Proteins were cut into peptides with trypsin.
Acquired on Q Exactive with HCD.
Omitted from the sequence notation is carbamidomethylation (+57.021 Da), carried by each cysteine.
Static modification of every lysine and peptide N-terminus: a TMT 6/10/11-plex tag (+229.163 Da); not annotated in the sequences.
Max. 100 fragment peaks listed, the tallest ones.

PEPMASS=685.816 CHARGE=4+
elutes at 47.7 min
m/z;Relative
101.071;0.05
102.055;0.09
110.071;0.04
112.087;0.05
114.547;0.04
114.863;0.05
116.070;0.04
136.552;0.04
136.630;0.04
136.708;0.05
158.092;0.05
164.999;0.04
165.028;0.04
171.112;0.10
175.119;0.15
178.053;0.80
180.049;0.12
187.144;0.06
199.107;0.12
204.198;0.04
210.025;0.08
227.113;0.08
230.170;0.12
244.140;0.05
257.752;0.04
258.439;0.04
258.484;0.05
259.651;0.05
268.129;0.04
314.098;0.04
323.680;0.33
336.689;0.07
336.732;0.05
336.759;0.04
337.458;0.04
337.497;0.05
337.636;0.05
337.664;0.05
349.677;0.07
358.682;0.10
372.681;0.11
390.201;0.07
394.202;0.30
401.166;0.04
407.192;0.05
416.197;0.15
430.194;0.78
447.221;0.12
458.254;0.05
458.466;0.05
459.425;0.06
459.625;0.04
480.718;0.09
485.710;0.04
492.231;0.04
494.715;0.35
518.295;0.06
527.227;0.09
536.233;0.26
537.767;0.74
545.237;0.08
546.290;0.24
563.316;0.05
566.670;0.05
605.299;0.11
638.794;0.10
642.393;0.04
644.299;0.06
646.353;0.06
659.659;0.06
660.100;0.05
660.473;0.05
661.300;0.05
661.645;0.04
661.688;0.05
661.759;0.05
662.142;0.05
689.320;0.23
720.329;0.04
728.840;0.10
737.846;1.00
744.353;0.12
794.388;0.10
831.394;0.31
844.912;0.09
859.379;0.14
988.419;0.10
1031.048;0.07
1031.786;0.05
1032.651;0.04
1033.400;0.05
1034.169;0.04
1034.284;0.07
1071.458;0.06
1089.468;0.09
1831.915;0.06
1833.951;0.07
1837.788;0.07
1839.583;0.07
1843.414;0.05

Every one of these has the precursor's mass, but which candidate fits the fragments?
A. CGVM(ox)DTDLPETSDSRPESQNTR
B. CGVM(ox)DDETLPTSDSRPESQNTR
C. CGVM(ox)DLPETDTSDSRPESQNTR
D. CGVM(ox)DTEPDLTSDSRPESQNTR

Option B, CGVM(ox)DDETLPTSDSRPESQNTR. Matched ions (b and y): 10 for A, 14 for B, 10 for C and 10 for D.

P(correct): 0.99
Annotation: imm. Q (101.071); imm. E (102.055); imm. R-NH3 (112.087); y1-NH3 (158.092); y1 (175.119); tag ion (230.170); b1 (390.201); int. PTSD (401.166); y7-H2O^2 (407.192); y7^2 (416.197); b2 (447.221); y13^3 (492.231); a3 (518.295); y9^2 (537.767); b3 (546.290); y5 (605.299); y11^2 (638.794); int. PTSDSR (644.299); y12^2 (689.320); y13-H2O^2 (728.840); y13^2 (737.846); b5-CH4SO (744.353); y14^2 (794.388); y7 (831.394); y15^2 (844.912); b6-CH4SO (859.379); b7-CH4SO (988.419); y19-NH3^2 (1089.468)